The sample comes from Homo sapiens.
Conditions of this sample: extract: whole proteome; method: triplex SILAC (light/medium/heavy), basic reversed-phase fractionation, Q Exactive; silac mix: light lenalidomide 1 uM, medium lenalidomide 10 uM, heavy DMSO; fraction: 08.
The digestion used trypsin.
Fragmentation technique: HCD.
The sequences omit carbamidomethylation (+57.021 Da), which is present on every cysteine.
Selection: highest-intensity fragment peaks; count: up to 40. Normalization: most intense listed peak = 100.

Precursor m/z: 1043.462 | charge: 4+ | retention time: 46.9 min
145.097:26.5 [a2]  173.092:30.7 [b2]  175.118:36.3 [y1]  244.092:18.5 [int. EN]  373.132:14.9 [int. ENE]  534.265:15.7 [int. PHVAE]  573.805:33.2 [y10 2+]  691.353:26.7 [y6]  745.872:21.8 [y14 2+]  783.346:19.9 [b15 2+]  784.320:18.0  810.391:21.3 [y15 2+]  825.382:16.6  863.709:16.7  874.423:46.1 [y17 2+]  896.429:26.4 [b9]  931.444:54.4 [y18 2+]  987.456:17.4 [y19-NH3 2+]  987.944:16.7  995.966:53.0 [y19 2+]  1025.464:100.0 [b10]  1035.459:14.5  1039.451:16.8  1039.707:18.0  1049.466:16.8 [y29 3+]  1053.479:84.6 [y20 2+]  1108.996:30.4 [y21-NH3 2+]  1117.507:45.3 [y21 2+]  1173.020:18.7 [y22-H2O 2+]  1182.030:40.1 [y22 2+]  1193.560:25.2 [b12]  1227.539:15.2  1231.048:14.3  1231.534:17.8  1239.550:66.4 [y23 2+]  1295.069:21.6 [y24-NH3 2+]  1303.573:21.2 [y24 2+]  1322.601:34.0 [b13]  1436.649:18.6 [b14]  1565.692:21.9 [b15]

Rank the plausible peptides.
1. TAMSTPHVAEPAENEQDEQDENGAEASADLRADAMAKDR, almost certain, 99%

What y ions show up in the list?
y1, y6, y10, y14, y15, y17, y18, y19, y20, y21, y22, y23, y24 and y29.